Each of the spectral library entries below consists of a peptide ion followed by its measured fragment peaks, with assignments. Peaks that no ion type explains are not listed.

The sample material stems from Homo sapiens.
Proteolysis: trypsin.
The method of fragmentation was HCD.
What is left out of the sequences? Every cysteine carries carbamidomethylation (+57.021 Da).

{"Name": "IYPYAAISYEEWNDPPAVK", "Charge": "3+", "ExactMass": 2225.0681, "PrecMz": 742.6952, "peak_list": [[129.102, 2, "y_1-H2O"], [130.086, 4, "y_1-NH3"], [136.076, 31, "imm. Y"], [147.113, 8, "y_1"], [159.091, 25, "imm. W"], [223.107, 6, "int(SY-CO)"], [233.128, 9, "int(YP-CO)"], [246.181, 5, "y_2"], [249.159, 27, "a_2"], [251.102, 3, "int(SY)"], [256.165, 2, "y_5++"], [259.092, 4, "int(EE)"], [261.123, 9, "int(YP)"], [266.149, 5, "int(PPA)"], [277.154, 9, "b_2"], [293.112, 3, "int(YE)"], [317.217, 3, "y_3"], [332.160, 16, "int(PYA)"], [365.217, 7, "int(PPAV)"], [380.144, 3, "int(SYE)"], [403.196, 23, "int(PYAA)"], [414.270, 9, "y_4"], [422.156, 2, "int(YEE)"], [495.223, 2, "int(YPYA)"], [509.186, 2, "int(SYEE)"], [511.323, 100, "y_5"], [516.281, 13, "int(PYAAI)"], [603.312, 5, "int(PYAAIS)"], [608.302, 3, "b_5"], [626.349, 7, "y_6"], [651.353, 2, "a_6"], [679.344, 9, "b_6"], [723.370, 2, "y_7-NH3"], [740.392, 14, "y_7"], [792.430, 3, "b_7"], [909.440, 2, "y_8-NH3"], [926.471, 10, "y_8"], [1055.515, 6, "y_9"], [1184.555, 4, "y_10"], [1434.650, 4, "y_12"]]}
Match probability: 0.99

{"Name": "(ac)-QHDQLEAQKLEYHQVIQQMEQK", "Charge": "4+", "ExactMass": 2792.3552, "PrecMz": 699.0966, "peak_list": [[101.071, 25, "imm. Q"], [110.071, 36, "imm. H"], [129.102, 49, "y_1-H2O"], [147.113, 28, "y_1"], [258.145, 18, "y_2-NH3"], [275.171, 22, "y_2"], [290.124, 13, "b_2-H2O"], [535.251, 14, "y_4"], [557.299, 13, "y_9-H2O++"], [597.621, 10, "b_14+++"], [646.285, 12, "b_5-H2O"], [656.581, 27, "y_21++++"], [663.313, 22, "y_5"], [694.593, 57, "precursor-H2O++++"], [694.843, 100, "precursor-NH3++++"], [695.092, 81, "precursor-NH3++++ M+1"], [716.349, 13, "y_11++"], [775.340, 17, "b_6-H2O"], [791.369, 43, "y_6"], [793.346, 10, "b_6"], [822.891, 15, "b_13-H2O++"], [823.392, 19, "b_13-NH3++"], [829.408, 16, "y_20+++"], [831.900, 12, "b_13++"], [837.414, 36, "y_13++"], [846.385, 10, "b_7-H2O"], [887.409, 13, "b_14-NH3++"], [901.469, 18, "y_14++"], [904.451, 57, "y_7"], [1001.009, 18, "y_16++"], [1003.526, 34, "y_8"], [1065.524, 11, "y_17++"], [1131.585, 11, "y_9"]]}
Match probability: 0.99

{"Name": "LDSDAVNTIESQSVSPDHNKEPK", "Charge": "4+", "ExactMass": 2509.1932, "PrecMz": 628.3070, "peak_list": [[129.103, 14, "y_1-H2O"], [147.113, 11, "y_1"], [198.088, 32, "int(NT-H2O)"], [201.125, 40, "a_2"], [203.067, 13, "int(DS)"], [216.099, 36, "int(NT)"], [226.155, 28, "y_2-H2O"], [229.119, 59, "b_2"], [244.166, 100, "y_2"], [274.104, 42, "int(SDA)"], [318.095, 25, "int(DSD)"], [355.200, 28, "y_3-H2O"], [389.132, 39, "int(DSDA)"], [431.177, 9, "b_4"], [482.749, 25, "y_8++"], [502.216, 23, "b_5"], [509.246, 11, "int(HNKE)"], [526.264, 42, "y_9++"], [575.797, 10, "y_10++"], [583.278, 12, "b_6-H2O"], [601.290, 25, "b_6"], [615.349, 8, "y_5"], [619.313, 29, "y_11++"], [619.819, 31, "y_11++ M+1"], [717.856, 11, "y_13-H2O++"], [721.325, 9, "int(PDHNKE)"], [726.855, 43, "y_13++"], [752.411, 50, "y_6"], [782.378, 42, "y_14-H2O++"], [782.879, 44, "y_14-H2O++ M+1"], [791.381, 85, "y_14++"], [816.379, 24, "b_8"], [847.914, 11, "y_15++"], [898.439, 9, "y_16++"], [946.475, 13, "y_8-H2O"], [964.487, 53, "y_8"], [1051.515, 47, "y_9"]]}
Match probability: 0.99